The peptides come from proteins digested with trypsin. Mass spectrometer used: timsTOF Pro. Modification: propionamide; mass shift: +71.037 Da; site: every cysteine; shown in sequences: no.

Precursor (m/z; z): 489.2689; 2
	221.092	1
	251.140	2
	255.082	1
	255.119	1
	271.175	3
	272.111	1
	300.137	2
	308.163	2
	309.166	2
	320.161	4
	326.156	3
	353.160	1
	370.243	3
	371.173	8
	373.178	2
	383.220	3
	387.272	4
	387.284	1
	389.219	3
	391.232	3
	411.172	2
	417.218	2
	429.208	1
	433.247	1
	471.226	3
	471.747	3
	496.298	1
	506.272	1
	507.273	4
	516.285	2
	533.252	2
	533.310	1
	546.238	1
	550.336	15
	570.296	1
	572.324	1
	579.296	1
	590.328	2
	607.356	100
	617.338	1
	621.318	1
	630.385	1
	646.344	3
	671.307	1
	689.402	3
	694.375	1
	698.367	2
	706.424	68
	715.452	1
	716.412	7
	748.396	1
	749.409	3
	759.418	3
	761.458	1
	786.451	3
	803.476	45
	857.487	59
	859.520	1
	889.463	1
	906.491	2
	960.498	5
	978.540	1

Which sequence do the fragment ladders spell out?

Converting the precursor at m/z 489.2689 (2+) to neutral mass gives 976.523 Da.

Start at 19.018 (water plus a proton) and follow the y series from the C-terminus:
y ion 387.272: +368.254 = a gap (residues unknown)
y ion 550.336: +163.064 = Y
y ion 607.356: +57.020 = G
y ion 706.424: +99.068 = V
y ion 803.476: +97.052 = P
MH+ - last y ion: 174.05 = C(+71.04)

The b series goes from the N-terminus, and its starting value is a proton (1.007):
b2 272.111: +271.104 = a gap that could be C(+71.04) + P
b3 371.173: +99.062 = V

So far the sequence reads CPVGY[368.254 Da], with masses in place of the unread parts.

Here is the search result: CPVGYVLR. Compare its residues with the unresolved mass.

368.254: VLR, 368.254 by calculation
Total: 976.516 Da calculated, 976.523 Da from the precursor.

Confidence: very high, 99%
Interpreted peaks:
221.092  internal GY
271.175  y2-NH3
272.111  b2
320.161  internal VGY
353.160  b3-H2O
370.243  y3-NH3
371.173  b3
387.272  y3
433.247  internal GYVL
516.285  internal PVGYV
533.310  y4-NH3
550.336  y4
590.328  y5-NH3
607.356  y5
689.402  y6-NH3
706.424  y6
786.451  y7-NH3
803.476  y7